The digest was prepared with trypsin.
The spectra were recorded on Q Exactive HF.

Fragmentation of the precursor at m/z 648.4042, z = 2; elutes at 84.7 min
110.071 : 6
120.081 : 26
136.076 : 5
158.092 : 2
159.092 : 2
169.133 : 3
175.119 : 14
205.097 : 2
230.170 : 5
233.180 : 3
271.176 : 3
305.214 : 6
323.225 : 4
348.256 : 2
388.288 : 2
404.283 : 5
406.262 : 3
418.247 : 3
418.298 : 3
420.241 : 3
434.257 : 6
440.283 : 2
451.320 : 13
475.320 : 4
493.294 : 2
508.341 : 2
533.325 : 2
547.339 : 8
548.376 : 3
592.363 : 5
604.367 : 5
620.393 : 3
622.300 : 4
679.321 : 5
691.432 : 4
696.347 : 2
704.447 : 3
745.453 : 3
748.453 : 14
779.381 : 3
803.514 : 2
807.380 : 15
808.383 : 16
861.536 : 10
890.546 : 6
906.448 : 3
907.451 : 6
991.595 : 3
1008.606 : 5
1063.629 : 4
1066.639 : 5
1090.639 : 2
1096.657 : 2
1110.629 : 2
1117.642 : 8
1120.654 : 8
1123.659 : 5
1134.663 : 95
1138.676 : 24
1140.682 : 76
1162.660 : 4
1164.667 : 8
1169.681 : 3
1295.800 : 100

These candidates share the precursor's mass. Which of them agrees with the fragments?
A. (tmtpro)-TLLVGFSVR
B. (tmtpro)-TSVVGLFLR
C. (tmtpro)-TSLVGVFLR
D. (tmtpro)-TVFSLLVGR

Select B ((tmtpro)-TSVVGLFLR). Counting the matched b and y ions gives 3 for A, 11 for B, 7 for C and 3 for D.

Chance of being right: 99%
Labelled peaks:
- imm. F, 120.08
- y1-NH3, 158.09
- y1, 175.12
- y2-NH3, 271.18
- cleaved tag, 305.21
- b1, 406.26
- y3-NH3, 418.25
- b2, 493.29
- b3, 592.36
- b4, 691.43
- y6, 704.45
- b5, 748.45
- y7, 803.51
- b6, 861.54
- y8, 890.55
- b7, 1008.61
- precursor, 1295.80